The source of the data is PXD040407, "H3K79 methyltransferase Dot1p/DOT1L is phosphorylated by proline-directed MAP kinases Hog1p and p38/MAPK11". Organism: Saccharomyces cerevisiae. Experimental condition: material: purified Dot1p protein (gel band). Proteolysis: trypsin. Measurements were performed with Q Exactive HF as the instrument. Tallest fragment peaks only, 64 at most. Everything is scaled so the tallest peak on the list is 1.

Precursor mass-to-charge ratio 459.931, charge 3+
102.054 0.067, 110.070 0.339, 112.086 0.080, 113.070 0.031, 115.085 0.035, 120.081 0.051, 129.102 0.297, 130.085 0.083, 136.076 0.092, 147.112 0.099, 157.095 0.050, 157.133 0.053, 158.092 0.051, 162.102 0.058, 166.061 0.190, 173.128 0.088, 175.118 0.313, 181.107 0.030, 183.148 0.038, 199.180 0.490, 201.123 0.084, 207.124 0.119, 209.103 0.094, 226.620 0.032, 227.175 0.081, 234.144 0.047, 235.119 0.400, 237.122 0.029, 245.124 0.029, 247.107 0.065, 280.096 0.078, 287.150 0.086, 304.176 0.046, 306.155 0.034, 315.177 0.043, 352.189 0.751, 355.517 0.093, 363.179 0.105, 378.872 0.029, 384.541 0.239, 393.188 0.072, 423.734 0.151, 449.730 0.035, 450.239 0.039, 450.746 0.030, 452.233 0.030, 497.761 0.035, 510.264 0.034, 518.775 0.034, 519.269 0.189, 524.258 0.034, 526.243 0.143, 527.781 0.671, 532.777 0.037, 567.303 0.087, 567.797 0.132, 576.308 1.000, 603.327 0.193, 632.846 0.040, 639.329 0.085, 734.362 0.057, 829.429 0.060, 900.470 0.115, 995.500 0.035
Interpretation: LLPHASRPIMSR 0.99
Calculated mass: 1376.7711 Da; Explained intensity: 70%; Bonds covered: 7 of 11; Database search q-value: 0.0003; Protein match: Serine/threonine-protein kinase HRK1 (HRK1, Q08732); Residues: 690-701; Organism: Saccharomyces cerevisiae; Neutral mass: 1376.771 Da; Residues whose order the peaks leave open: H4-A5, S6-R7, P8-I9, M10-S11
Interpreted peaks: 110.070 [H immonium]; 112.086 [R-NH3 immonium]; 158.092 [y1-NH3]; 175.118 [y1]; 181.107 [int(HA-CO)]; 199.180 [a2]; 207.124 [int(PH-CO)]; 209.103 [int(HA)]; 227.175 [b2]; 235.119 [int(PH)]; 245.124 [y2-NH3]; 306.155 [int(PHA)]; 315.177 [int(ASR)]; 352.189 [y9^3]; 384.541 [y10^3]; 393.188 [y3]; 423.734 [y7^2]; 452.233 [int(HASR)]; 518.775 [y9-H2O^2]; 519.269 [y9-NH3^2]; 527.781 [y9^2]; 567.303 [y10-H2O^2]; 567.797 [y10-NH3^2]; 576.308 [y10^2]; 603.327 [y5]; 632.846 [y11^2]; 829.429 [y7-NH3]; 900.470 [y8-NH3]